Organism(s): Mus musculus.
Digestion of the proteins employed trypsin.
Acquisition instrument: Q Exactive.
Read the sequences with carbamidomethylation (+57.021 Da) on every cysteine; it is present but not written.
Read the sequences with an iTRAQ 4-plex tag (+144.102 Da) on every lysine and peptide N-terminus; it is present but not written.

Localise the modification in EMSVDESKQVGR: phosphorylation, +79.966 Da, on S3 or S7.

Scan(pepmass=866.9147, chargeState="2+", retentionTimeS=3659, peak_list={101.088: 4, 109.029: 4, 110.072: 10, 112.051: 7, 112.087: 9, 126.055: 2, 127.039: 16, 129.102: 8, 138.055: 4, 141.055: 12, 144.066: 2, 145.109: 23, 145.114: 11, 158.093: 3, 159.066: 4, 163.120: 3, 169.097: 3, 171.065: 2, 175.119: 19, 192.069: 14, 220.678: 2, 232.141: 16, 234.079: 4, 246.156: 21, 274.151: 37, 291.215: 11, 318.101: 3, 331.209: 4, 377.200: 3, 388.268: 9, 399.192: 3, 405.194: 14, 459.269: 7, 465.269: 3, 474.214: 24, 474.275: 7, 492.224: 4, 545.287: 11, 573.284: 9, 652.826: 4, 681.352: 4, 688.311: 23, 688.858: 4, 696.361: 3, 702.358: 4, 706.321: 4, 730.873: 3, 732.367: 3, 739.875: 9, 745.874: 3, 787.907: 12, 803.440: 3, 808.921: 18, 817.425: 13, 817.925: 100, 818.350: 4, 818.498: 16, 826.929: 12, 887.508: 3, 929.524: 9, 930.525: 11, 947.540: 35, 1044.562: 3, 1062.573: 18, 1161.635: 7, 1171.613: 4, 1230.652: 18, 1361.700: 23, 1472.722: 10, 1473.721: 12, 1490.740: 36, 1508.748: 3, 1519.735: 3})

Agreement with y6 at 818.498, y7 at 947.540 and y8 at 1062.573 is found for S3 but not for S7. The answer is S3, corresponding to EMS[+79.9663]VDESKQVGR.

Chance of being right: 0.99
Peaks accounted for: 112.087 R-NH3 immonium; 145.109 intact tag; 158.093 y1-NH3; 175.119 y1; 232.141 y2; 246.156 a1; 274.151 b1; 331.209 y3; 377.200 a2; 405.194 b2; 459.269 y4; 465.269 y7-H2O++; 474.214 b3-H3PO4; 474.275 y7++; 573.284 b4-H3PO4; 652.826 b9-H3PO4++; 681.352 y11-H3PO4++; 688.311 b5-H3PO4; 702.358 b10-H3PO4++; 730.873 b11-H3PO4++; 817.925 p-H3PO4++; 818.498 y6; 929.524 y7-H2O; 947.540 y7; 1044.562 y8-H2O; 1062.573 y8; 1161.635 y9; 1230.652 y10-H3PO4; 1361.700 y11-H3PO4